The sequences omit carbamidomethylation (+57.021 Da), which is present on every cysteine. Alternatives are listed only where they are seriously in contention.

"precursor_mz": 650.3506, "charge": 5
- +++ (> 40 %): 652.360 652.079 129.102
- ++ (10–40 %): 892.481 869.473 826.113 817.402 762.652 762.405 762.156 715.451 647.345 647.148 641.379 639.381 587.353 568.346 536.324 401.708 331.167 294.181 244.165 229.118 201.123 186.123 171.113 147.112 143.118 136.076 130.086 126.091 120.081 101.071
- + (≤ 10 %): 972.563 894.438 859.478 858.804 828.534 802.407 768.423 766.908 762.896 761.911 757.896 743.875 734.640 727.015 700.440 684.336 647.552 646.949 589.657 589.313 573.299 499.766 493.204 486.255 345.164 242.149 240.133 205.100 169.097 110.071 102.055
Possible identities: {"GKQTMQVDEHARPQTTLEQLQKLPPVFK": "90%"}
Theoretical neutral mass: 3246.7183 Da; Cleavages seen: 9 of 27; Stretches of unproven order: G1-K2, Q3-Q6, V7-E18, L20-Q21, P24-V26
What each peak is:
147.112	y1 +K
294.181	y2 +F
587.353	y5 +PPV
700.440	y6 +L
828.534	y7 +K
858.804	y22 3+
186.123	b2 +GK
684.336	b18 3+
727.015	b19 3+ +Q
129.102	y1-H2O
130.086	y1-NH3
169.097	b2-NH3
646.949	parent-NH3 5+
101.071	imm(Q)
102.055	imm(E)
110.071	imm(H)
120.081	imm(F)
647.148	parent-NH3 5+ isotope
647.345	parent-NH3 5+ 2nd isotope
647.552	parent-NH3 5+ 3rd isotope

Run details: Sampled organism(s): Homo sapiens. Digestion of the proteins employed trypsin. Acquired with HCD fragmentation.